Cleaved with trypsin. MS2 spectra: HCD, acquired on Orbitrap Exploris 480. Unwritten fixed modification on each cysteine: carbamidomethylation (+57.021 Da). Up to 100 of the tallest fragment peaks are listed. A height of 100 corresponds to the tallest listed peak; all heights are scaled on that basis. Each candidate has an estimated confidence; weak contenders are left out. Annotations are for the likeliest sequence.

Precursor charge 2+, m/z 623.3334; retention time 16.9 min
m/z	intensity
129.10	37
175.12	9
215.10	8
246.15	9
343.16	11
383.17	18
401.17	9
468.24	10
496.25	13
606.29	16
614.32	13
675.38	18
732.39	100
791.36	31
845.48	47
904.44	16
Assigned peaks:
y1 175.12
y2 246.15
y7 732.39
y8 845.48
b6 401.17
b6-H2O 383.17
b7-H2O 496.25
prec-H2O^2 614.32
Sequence: GGAGGTIGTTQVAR
Posterior probability: 90%
PTMs: none
Monoisotopic mass: 1244.6473 Da
Explained intensity: 60%
Bonds covered: 4 of 13
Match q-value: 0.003
Observed mass: 1244.652 Da